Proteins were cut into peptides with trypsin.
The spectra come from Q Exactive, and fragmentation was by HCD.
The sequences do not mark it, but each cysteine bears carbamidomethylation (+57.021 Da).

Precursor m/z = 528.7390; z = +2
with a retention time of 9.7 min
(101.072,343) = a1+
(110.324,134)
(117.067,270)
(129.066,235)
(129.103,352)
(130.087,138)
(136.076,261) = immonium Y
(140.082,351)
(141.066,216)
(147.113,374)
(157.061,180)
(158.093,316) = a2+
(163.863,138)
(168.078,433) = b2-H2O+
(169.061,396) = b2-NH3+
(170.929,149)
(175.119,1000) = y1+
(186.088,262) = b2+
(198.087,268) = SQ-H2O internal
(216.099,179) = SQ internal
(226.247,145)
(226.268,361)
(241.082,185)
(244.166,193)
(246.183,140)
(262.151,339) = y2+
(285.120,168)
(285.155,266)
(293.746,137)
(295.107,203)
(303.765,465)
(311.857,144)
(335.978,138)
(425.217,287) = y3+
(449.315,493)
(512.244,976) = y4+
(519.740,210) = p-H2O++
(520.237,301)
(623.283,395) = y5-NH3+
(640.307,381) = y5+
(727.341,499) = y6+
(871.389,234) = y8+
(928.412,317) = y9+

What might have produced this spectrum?
QGGSSQSYSR (prob. 99%)

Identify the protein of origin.
Eukaryotic translation initiation factor 4H (eIF4H1, X2JC79), residues 143 to 152 (not unique: other genes encoding it, 2).

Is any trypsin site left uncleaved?
The peptide contains none.

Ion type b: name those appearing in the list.
b2.

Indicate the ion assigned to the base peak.
m/z 175.119 is identified as y1+, representing the last residue (R), charge 1+.